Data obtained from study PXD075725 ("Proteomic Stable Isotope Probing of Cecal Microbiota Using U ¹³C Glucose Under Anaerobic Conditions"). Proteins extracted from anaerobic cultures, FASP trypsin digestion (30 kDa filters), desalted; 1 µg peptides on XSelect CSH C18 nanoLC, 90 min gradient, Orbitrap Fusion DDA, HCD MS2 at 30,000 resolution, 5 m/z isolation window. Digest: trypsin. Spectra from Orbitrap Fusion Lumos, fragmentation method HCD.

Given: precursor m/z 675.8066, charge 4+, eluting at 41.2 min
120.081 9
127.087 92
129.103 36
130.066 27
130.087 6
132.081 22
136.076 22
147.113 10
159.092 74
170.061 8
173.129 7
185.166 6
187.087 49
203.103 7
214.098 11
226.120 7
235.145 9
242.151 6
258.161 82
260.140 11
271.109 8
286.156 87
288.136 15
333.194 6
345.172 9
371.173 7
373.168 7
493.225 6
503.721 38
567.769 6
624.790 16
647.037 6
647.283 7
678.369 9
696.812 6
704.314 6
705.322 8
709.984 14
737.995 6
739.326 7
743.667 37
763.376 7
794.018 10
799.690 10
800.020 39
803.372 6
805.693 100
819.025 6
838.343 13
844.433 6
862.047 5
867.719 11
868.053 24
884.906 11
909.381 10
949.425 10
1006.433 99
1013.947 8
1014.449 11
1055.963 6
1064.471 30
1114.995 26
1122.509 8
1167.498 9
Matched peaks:
| m/z | ion |
|---|---|
| 147.113 | y1 |
| 333.194 | y2 |
| 493.225 | y3 |
| 838.343 | y6 |
| 909.381 | y7 |
| 1006.433 | y8 |
| 503.721 | y8^2+ |
| 567.769 | y9^2+ |
| 624.790 | y10^2+ |
| 739.326 | y12^2+ |
| 884.906 | y14^2+ |
| 949.425 | y15^2+ |
| 1013.947 | y16^2+ |
| 1064.471 | y17^2+ |
| 709.984 | y17^3+ |
| 1114.995 | y18^2+ |
| 743.667 | y18^3+ |
| 805.693 | y19^3+ |
| 867.719 | y20^3+ |
| 286.156 | b2 |
| 803.372 | b6 |
| 129.103 | y1-18 |
| 130.087 | y1-17 |
| 1055.963 | y17-17^2+ |
| 258.161 | a2 |
| 203.103 | internal TT |
| 260.140 | internal WT-28 |
| 288.136 | internal WT |
| 345.172 | internal WW-28 |
| 373.168 | internal WW |
| 136.076 | Imm-Y |
| 159.092 | Imm-W |
| 868.053 | y20^3+ iso1 |
| 1014.449 | y16^2+ iso1 |
Proposed peptide: VWWTTEEYKNDNKPASEEC[Carbamidomethyl]WK (99%)
Cleavages seen: 16 of 20
Stretches of unproven order: Y8-K9, N10-D11, S16-E18